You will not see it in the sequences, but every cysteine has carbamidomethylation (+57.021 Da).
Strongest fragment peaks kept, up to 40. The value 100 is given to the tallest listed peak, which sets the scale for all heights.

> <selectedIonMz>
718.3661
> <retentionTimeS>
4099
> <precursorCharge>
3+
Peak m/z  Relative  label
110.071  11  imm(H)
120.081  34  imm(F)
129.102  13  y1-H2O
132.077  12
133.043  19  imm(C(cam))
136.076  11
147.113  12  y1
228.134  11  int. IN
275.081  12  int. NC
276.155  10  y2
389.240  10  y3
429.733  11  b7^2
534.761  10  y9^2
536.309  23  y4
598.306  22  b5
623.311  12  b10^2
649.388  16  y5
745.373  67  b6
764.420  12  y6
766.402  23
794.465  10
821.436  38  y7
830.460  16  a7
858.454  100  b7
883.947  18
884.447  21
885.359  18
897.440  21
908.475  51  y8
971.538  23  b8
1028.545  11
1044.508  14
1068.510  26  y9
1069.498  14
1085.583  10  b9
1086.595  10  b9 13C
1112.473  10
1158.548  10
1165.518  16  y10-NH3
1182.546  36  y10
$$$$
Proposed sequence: M(ox)IHSLFLINCSGDIFLEK, confident
Modifications: oxidation on M1 | Share of listed intensity explained: 77% | Cleavages seen: 13 of 17 | Observed mass: 2152.076 Da | Order not fixed by the main ion series: M1-L5

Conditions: The sample was taken from Homo sapiens. Digested with trypsin. Spectra from Q Exactive Plus, fragmentation method HCD.